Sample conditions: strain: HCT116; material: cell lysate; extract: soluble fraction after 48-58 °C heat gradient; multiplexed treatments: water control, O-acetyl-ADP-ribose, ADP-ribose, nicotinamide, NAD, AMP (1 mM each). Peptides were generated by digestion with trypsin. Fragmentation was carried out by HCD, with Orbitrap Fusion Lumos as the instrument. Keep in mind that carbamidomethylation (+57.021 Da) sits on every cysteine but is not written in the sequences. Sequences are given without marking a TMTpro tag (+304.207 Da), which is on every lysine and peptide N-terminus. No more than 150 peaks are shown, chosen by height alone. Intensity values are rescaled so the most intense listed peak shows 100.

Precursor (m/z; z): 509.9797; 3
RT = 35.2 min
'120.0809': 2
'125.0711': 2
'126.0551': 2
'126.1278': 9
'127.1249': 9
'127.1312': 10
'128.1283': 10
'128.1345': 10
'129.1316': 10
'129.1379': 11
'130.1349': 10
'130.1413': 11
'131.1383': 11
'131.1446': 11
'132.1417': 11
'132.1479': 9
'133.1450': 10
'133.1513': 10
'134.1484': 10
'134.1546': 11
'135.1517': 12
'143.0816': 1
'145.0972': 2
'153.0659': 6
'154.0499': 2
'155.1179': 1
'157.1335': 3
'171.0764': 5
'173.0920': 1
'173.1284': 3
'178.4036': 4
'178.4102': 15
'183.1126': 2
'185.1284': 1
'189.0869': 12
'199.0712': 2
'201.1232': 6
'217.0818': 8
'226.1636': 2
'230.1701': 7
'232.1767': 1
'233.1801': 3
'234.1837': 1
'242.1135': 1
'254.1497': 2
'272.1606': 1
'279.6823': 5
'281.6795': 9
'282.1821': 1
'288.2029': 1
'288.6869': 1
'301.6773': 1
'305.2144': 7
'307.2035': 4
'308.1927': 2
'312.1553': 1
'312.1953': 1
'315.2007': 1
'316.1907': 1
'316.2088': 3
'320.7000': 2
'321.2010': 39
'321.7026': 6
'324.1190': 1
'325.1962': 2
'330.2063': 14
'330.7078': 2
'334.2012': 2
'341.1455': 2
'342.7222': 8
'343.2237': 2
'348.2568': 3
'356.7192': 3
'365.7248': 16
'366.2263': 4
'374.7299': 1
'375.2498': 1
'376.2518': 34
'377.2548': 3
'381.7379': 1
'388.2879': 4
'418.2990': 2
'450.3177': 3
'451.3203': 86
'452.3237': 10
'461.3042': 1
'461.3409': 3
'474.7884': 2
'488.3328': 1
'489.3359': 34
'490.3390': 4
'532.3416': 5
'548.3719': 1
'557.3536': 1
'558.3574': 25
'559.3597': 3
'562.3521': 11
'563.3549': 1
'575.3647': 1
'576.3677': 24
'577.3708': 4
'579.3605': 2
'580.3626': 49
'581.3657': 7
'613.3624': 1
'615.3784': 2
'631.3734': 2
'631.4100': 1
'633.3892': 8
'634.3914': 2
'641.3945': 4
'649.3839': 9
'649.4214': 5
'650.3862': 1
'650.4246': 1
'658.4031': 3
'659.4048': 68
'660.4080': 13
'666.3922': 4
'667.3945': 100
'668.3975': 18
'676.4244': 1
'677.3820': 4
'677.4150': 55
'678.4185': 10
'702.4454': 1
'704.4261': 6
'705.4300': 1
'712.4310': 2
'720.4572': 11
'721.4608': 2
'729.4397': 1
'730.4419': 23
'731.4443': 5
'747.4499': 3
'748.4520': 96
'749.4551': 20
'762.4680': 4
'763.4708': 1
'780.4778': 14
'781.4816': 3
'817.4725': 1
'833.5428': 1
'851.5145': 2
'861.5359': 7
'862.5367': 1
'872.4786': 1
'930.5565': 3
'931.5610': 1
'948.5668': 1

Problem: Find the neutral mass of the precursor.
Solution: Multiplying (m/z − 1.00728) by 3 gives a neutral mass of 1526.917 Da.

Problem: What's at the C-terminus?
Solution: Lysine, symbol K.

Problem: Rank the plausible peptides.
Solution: ALSTALSEK
Certainty: 0.99

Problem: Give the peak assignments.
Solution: y1+ 451.3203; y1++ 226.1636; y2+ 580.3626; y3+ 667.3945; y3++ 334.2012; y4+ 780.4778; y5+ 851.5145; b1+ 376.2518; b2+ 489.3359; b3+ 576.3677; b4+ 677.4150; b5+ 748.4520; b6+ 861.5359; b7+ 948.5668; y2-H2O+ 562.3521; y2-H2O++ 281.6795; y3-H2O+ 649.3839; y3-H2O++ 325.1962; y4-H2O+ 762.4680; y4-H2O++ 381.7379; b3-H2O+ 558.3574; b4-H2O+ 659.4048; b5-H2O+ 730.4419; b7-H2O+ 930.5565; a1+ 348.2568; a2+ 461.3409; a3+ 548.3719; a4+ 649.4214; a5+ 720.4572; a6+ 833.5428; int(TA-CO) 145.0972; int(AL-CO) 157.1335; int(ST-H2O) 171.0764; int(TA) 173.0920; int(LS-CO) 173.1284; int(LS-H2O) 183.1126; int(AL) 185.1284; int(ST) 189.0869; int(SE-H2O) 199.0712; int(LS) 201.1232; int(SE) 217.0818; int(ALS-H2O) 254.1497; int(ALS) 272.1606; whole tag 305.2144; reporter 126.1278; reporter 127.1249; reporter 127.1312; reporter 128.1283; reporter 128.1345; reporter 129.1316; reporter 129.1379; reporter 130.1349; reporter 130.1413; reporter 131.1383; reporter 131.1446; reporter 132.1417; reporter 132.1479; reporter 133.1450; reporter 133.1513; reporter 134.1484; reporter 134.1546; reporter 135.1517; y2-H2O++ 13C 282.1821; b1+ 13C 377.2548; y1+ 13C 452.3237; b2+ 13C 490.3390; b3-H2O+ 13C 559.3597; y2-H2O+ 13C 563.3549; b3+ 13C 577.3708; y2+ 13C 581.3657; y3-H2O+ 13C 650.3862; a4+ 13C 650.4246; b4-H2O+ 13C 660.4080; y3+ 13C 668.3975; b4+ 13C 678.4185; a5+ 13C 721.4608; b5-H2O+ 13C 731.4443; b5+ 13C 749.4551; y4-H2O+ 13C 763.4708; y4+ 13C 781.4816; b6+ 13C 862.5367; b7-H2O+ 13C 931.5610

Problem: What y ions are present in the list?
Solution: y1, y2, y3, y4 and y5.

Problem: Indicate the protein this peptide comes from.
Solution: Prelamin-A/C (LMNA, P02545), residues 147 to 155.